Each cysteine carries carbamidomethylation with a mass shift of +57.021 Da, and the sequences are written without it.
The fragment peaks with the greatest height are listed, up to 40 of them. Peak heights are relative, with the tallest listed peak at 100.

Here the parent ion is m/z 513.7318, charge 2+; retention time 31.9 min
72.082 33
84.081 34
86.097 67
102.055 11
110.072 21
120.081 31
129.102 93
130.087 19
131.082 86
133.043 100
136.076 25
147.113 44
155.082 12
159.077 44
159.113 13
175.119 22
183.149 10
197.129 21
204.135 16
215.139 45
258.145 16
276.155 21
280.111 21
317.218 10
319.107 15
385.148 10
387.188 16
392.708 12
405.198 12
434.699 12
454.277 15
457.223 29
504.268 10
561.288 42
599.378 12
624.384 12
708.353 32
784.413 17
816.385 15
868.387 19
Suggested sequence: SACFGVEEK (99%)
Theoretical neutral mass: 1025.4488 Da
Precursor mass error: +0.2 ppm
Protein: Heat shock protein 40 (Hsp, D8LFN1)
Organism: Ectocarpus siliculosus
Measured neutral mass: 1025.449 Da
Order not fixed by the main ion series: S1-A2
Marked peaks: 72.082 is imm(V); 84.081 is imm(K-17); 102.055 is imm(E); 120.081 is imm(F); 129.102 is y1-18; 130.087 is y1-17; 131.082 is a2; 133.043 is imm(C(cam)); 147.113 is y1; 159.077 is b2; 258.145 is y2-18; 276.155 is y2; 319.107 is b3; 387.188 is y3-18; 405.198 is y3; 434.699 is y7^2; 504.268 is y4; 561.288 is y5; 708.353 is y6; 868.387 is y7
Probable co-eluting peptide: EICAVHIGK/2 at m/z 513.77, with 204.135 is y2; 317.218 is y3; 454.277 is y4; 624.384 is y6; 784.413 is y7

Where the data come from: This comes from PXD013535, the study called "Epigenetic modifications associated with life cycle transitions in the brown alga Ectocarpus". The specimen is from Ectocarpus siliculosus. Experimental condition: strain: Ec32; material: histones from isolated nuclei; extract: acid-extracted histones, SDS-PAGE gel band, protease digest. The digestion used trypsin. For these measurements the instrument was Q Exactive HF-X and fragmentation was done by HCD.